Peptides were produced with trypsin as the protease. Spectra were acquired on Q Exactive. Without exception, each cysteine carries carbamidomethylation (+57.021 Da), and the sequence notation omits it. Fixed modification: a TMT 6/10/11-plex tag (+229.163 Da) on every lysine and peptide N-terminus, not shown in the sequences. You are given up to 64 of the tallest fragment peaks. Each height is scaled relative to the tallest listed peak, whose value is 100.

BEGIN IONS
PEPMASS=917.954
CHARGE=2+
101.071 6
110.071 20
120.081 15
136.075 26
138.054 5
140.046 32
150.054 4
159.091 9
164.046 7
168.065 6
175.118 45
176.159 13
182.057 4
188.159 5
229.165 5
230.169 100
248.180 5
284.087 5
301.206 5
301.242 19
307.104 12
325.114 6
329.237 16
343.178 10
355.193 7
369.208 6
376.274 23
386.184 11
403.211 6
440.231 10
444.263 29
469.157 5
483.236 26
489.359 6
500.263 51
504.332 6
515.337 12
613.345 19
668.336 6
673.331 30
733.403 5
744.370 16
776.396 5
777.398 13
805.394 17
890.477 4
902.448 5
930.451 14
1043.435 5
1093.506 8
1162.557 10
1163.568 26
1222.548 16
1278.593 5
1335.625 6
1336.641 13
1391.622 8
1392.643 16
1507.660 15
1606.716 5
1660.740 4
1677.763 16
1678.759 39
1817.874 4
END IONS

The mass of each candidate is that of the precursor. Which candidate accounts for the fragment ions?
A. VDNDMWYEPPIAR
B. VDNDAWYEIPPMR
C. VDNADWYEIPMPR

VDNDAWYEIPPMR, choice B.

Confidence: 99%
Peak annotations:
175.118: y1
403.211: y3
500.263: y4
613.345: y5
1162.557: y9
1391.622: y11
329.237: b1
444.263: b2
673.331: b4
744.370: b5
930.451: b6
1093.506: b7
1222.548: b8
1335.625: b9
386.184: y3-17
483.236: y4-17
301.242: a1
902.448: a6
136.075: immonium Y
159.091: immonium W
230.169: tag ion